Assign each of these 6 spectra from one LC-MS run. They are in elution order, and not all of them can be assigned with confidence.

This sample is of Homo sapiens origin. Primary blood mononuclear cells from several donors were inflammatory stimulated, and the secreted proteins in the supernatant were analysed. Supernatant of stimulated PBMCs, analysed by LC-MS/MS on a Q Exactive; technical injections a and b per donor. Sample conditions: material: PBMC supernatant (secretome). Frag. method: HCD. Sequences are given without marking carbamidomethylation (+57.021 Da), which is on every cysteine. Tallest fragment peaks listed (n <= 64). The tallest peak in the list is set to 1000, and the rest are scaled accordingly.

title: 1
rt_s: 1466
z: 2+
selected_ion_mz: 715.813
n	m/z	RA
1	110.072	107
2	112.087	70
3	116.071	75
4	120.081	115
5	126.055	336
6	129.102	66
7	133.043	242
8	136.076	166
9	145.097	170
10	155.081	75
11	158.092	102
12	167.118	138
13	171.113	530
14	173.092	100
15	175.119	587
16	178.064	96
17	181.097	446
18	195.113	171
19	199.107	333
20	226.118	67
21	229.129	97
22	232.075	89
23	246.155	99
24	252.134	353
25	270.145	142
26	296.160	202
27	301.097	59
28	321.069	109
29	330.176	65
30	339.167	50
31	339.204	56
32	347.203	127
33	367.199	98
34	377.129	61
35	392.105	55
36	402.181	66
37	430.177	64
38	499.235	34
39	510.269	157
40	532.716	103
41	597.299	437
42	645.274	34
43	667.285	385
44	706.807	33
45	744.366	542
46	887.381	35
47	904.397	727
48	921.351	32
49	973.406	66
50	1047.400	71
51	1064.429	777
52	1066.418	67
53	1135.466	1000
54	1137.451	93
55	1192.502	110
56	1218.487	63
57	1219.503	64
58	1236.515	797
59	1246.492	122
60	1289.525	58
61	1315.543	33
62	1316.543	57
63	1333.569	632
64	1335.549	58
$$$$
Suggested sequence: PPTACCFSYTAR
Match confidence: 0.99
Elemental formula: C61H91N17O19S2; Order not fixed by the main ion series: none
What each peak is:
112.087	imm(R-NH3)
120.081	imm(F)
133.043	imm(C(cam))
136.076	imm(Y)
145.097	TA-CO internal
155.081	TA-H2O internal
158.092	y_1-NH3
167.118	a_2
171.113	PT-CO internal
173.092	TA internal
175.119	y_1
181.097	PT-H2O internal
195.113	b_2
199.107	PT internal
229.129	y_2-NH3
232.075	AC internal
246.155	y_2
252.134	PTA-H2O internal
270.145	PTA internal
296.160	b_3
321.069	CC internal
330.176	y_3-NH3
339.204	a_4
347.203	y_3
367.199	b_4
392.105	ACC internal
430.177	PTAC internal
510.269	y_4
532.716	y_8²⁺
597.299	y_5
667.285	y_11²⁺
706.807	parent-H2O²⁺
744.366	y_6
887.381	y_7-NH3
904.397	y_7
921.351	b_8
1047.400	y_8-NH3
1064.429	y_8
1066.418	b_9-H2O
1135.466	y_9
1236.515	y_10
1315.543	y_11-H2O
1316.543	y_11-NH3
1333.569	y_11

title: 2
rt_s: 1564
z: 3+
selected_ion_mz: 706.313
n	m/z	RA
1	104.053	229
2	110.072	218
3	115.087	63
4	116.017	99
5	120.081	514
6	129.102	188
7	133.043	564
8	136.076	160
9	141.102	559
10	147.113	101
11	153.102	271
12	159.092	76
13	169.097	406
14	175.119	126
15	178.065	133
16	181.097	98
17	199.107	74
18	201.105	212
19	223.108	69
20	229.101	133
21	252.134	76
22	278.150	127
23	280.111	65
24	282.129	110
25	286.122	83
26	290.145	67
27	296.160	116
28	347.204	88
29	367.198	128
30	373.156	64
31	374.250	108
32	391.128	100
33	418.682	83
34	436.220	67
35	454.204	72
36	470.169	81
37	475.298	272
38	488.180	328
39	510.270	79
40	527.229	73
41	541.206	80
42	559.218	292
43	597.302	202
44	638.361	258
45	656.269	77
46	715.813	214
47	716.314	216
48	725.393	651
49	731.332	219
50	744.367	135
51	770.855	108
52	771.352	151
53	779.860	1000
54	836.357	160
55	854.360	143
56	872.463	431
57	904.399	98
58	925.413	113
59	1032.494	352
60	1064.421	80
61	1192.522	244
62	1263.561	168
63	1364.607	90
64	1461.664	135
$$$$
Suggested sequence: APMGSDPPTACCFSYTARK
Match confidence: 0.99
Elemental formula: C89H137N25O29S3; Order not fixed by the main ion series: A1-P2, M3-D6, A17-R18
What each peak is:
104.053	imm(M)
120.081	imm(F)
129.102	y_1-H2O
133.043	imm(C(cam))
136.076	imm(Y)
141.102	a_2
147.113	y_1
169.097	b_2
181.097	PT-H2O internal
199.107	PT internal
201.105	PM-CO internal
229.101	PM internal
278.150	PPT-H2O internal
282.129	b_3-H2O
286.122	PMG internal
296.160	PPT internal
367.198	PPTA internal
373.156	PMGS internal
374.250	y_3
391.128	MGSD internal
475.298	y_4
488.180	PMGSD internal
527.229	PPTAC internal
541.206	b_6-H2O
559.218	b_6
638.361	y_5
656.269	b_7
725.393	y_6
731.332	y_12²⁺
770.855	y_13-H2O²⁺
771.352	y_13-NH3²⁺
779.860	y_13²⁺
836.357	b_9-H2O
872.463	y_7
925.413	b_10
1032.494	y_8
1192.522	y_9
1263.561	y_10
1364.607	y_11
1461.664	y_12

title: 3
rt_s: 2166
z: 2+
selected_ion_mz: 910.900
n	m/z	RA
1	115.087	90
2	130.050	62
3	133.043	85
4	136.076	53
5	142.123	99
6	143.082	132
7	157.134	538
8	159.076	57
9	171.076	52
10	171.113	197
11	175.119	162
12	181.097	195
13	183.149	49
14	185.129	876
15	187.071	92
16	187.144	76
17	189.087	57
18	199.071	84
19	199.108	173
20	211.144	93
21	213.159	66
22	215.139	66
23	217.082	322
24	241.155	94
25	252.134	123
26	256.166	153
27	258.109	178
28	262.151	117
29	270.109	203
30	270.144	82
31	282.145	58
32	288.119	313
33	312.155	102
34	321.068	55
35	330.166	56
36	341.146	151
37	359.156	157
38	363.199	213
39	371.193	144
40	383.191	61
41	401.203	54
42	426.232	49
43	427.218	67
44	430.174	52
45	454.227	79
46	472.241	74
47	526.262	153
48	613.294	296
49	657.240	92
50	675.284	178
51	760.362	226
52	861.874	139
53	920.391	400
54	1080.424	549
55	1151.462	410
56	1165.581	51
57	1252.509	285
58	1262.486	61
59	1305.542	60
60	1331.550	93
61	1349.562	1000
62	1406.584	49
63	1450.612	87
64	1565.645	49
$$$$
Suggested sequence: LAADTPTACCFSYTSR
Match confidence: 0.99
Elemental formula: C76H117N21O27S2; Order not fixed by the main ion series: L1-A2
What each peak is:
115.087	AA-CO internal
133.043	imm(C(cam))
136.076	imm(Y)
143.082	AA internal
157.134	a_2
159.076	AD-CO internal
171.076	TS-H2O internal
171.113	TP-CO internal
175.119	y_1
181.097	TP-H2O internal
185.129	b_2
187.071	AD internal
189.087	TS internal
199.071	DT-H2O internal
199.108	TP internal
217.082	DT internal
252.134	PTA-H2O internal
256.166	b_3
258.109	AAD internal
262.151	y_2
270.109	ADT-H2O internal
270.144	PTA internal
288.119	ADT internal
321.068	CC internal
359.156	AADT internal
363.199	y_3
371.193	b_4
430.174	PTAC internal
454.227	b_5-H2O
472.241	b_5
526.262	y_4
613.294	y_5
675.284	y_11²⁺
760.362	y_6
920.391	y_7
1080.424	y_8
1151.462	y_9
1252.509	y_10
1331.550	y_11-H2O
1349.562	y_11
1450.612	y_12
1565.645	y_13

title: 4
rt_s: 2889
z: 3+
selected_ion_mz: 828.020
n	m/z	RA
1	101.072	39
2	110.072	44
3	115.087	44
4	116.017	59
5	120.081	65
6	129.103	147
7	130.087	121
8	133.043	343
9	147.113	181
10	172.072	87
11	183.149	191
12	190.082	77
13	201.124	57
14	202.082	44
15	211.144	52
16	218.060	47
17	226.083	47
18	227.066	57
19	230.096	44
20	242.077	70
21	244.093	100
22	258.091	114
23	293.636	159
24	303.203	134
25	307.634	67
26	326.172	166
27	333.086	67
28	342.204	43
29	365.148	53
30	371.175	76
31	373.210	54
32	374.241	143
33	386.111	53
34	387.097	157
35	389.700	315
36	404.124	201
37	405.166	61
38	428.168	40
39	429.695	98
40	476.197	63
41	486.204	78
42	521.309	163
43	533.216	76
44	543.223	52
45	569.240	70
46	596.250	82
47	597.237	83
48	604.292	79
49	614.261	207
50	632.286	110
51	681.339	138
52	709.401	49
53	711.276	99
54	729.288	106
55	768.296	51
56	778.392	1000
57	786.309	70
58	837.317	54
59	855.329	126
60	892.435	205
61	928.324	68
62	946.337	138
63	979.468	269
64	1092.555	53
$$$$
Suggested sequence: (ac)-CNKQDCPIDGCLSNPCFAGVK
Match confidence: 0.90
Elemental formula: C101H160N30O35S4; Order not fixed by the main ion series: C1-C11, G19-V20
What each peak is:
101.072	imm(Q)
120.081	imm(F)
129.103	y_1-H2O
130.087	y_1-NH3
133.043	imm(C(cam))
147.113	y_1
303.203	y_3
326.172	PID internal
333.086	DGC internal
371.175	CPI internal
374.241	y_4
389.700	y_7²⁺
404.124	QDC internal
476.197	PCFA internal
486.204	DCPI internal
521.309	y_5
533.216	PCFAG internal
543.223	PIDGC internal
632.286	PCFAGV internal
681.339	y_6
778.392	y_7
892.435	y_8
928.324	b_7-NH3
979.468	y_9
1092.555	y_10

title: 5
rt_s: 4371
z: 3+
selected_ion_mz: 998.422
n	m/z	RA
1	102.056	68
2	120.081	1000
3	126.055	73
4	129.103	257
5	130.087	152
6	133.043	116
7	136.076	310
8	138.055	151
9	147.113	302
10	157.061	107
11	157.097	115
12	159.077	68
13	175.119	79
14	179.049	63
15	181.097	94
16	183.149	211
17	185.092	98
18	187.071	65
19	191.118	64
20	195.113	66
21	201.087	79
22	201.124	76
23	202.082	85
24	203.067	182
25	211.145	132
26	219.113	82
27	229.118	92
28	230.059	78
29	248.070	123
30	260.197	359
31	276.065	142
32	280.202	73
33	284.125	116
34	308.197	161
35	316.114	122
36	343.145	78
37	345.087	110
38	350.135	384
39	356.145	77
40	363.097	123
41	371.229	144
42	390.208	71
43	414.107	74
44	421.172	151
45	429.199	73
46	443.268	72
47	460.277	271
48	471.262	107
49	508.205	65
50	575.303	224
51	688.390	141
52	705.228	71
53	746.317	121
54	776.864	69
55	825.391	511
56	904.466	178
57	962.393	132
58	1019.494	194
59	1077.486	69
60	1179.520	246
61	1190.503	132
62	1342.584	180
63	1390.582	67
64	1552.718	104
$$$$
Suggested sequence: SDFASNCCSIN(deam)SPPLYCDSEIDAELK
Match confidence: 0.60
Lower-ranked matches: SDFASN(deam)CCSINSPPLYCDSEIDAELK, 0.40
The doubt is over which residue is modified.
What each peak is (top candidate):
102.056	imm(E)
120.081	imm(F)
129.103	y_1-H2O
130.087	y_1-NH3
133.043	imm(C(cam))
136.076	imm(Y)
147.113	y_1
157.097	SP-CO internal
159.077	AS internal
183.149	PL-CO internal
185.092	SP internal
187.071	DA internal
191.118	FA-CO internal
195.113	PP internal
201.087	AE internal
201.124	SI internal
202.082	SN internal
203.067	b_2
211.145	PL internal
219.113	FA internal
229.118	IN(deam) internal
230.059	CS-H2O internal
248.070	CS internal
260.197	y_2
276.065	CD internal
308.197	PPL internal
316.114	DAE internal
345.087	CDS-H2O internal
350.135	b_3
363.097	CDS internal
371.229	y_3-H2O
421.172	b_4
429.199	EIDA internal
460.277	y_4
471.262	PPLY internal
508.205	b_5
575.303	y_5
688.390	y_6
746.317	PPLYCD internal
776.864	y_13²⁺
825.391	y_14²⁺
904.466	y_8
1019.494	y_9
1179.520	y_10
1342.584	y_11
1552.718	y_13

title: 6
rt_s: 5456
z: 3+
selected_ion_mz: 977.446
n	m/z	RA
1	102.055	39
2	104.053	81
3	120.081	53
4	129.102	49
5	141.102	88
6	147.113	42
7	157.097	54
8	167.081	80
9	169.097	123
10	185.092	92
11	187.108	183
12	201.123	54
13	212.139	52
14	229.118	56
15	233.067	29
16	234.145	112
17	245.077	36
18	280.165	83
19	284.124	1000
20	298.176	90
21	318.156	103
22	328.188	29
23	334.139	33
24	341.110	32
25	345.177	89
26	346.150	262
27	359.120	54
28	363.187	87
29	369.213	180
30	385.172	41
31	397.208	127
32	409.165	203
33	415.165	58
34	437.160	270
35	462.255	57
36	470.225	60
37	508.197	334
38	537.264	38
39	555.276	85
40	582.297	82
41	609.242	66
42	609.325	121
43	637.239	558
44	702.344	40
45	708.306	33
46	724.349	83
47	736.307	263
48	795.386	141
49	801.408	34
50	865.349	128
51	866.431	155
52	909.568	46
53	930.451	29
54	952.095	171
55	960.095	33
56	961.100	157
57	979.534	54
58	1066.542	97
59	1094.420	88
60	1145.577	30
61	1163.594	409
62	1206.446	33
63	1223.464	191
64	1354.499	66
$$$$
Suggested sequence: (carb)-HCIAEVENDEMPADLPSLAADFVESK
Match confidence: 0.90
Elemental formula: C124H192N32O46S2; Order not fixed by the main ion series: H1-L15, S17-L18
What each peak is:
102.055	imm(E)
104.053	imm(M)
120.081	imm(F)
129.102	y_1-H2O
147.113	y_1
234.145	y_2
280.165	LPS-H2O internal
284.124	PAD internal
298.176	LPS internal
334.139	ADF internal
341.110	END-H2O internal
345.177	y_3-H2O
359.120	END internal
363.187	y_3
369.213	PSLA internal
397.208	PADL internal
415.165	MPAD internal
462.255	y_4
555.276	PSLAAD internal
582.297	y_11²⁺
609.325	y_5
724.349	y_6
795.386	y_7
866.431	y_8
1066.542	y_10
1094.420	b_9-NH3
1145.577	y_11-H2O
1163.594	y_11
1223.464	b_10-NH3
1354.499	b_11-NH3